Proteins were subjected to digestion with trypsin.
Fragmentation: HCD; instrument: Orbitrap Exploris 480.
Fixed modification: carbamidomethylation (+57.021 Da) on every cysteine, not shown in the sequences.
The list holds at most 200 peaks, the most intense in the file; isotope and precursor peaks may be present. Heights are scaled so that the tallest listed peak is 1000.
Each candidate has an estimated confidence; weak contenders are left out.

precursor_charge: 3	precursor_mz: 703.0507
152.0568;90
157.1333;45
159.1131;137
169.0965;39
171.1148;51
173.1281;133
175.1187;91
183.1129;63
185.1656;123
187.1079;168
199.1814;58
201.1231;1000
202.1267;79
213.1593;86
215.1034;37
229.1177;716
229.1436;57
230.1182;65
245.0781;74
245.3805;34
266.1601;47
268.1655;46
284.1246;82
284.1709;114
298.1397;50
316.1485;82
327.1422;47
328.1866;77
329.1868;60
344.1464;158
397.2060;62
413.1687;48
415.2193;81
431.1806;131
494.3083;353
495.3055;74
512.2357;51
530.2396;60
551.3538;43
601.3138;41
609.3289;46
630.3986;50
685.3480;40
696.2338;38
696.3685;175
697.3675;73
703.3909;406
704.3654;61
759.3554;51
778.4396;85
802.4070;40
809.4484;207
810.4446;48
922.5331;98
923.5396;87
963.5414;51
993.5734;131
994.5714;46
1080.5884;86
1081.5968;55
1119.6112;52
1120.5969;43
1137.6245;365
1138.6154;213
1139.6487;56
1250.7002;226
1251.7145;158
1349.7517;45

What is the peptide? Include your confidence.
1. DLVSVEDVLGSALISDPLHK 0.99

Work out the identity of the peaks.
201.1231 -> a2, 229.1177 -> b2, 1137.6245 -> y11, 494.3083 -> y4, 1250.7002 -> y12, 809.4484 -> y7, 696.3685 -> y6, 187.1079 -> internal VS, 1251.7145 -> y12 13C, 344.1464 -> internal VED, 159.1131 -> internal VS-CO, 993.5734 -> y9, 185.1656 -> internal LV-CO, 284.1709 -> y2, 922.5331 -> y8, 923.5396 -> y8 13C, 213.1593 -> internal LV, 1080.5884 -> y10, 316.1485 -> internal SVE, 415.2193 -> b4, 202.1267 -> a2 13C, 328.1866 -> b3, 245.0781 -> internal ED, 697.3675 -> y6 13C, 230.1182 -> b2 13C, 397.2060 -> b4-H2O, 1081.5968 -> y10 13C, 1119.6112 -> y11-H2O, 298.1397 -> internal SVE-H2O, 810.4446 -> y7 13C, 266.1601 -> y2-H2O, 609.3289 -> y5, 994.5714 -> y9 13C, 1120.5969 -> y11-NH3, 169.0965 -> internal VS-H2O, 215.1034 -> internal DV

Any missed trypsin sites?
Missed sites: 0.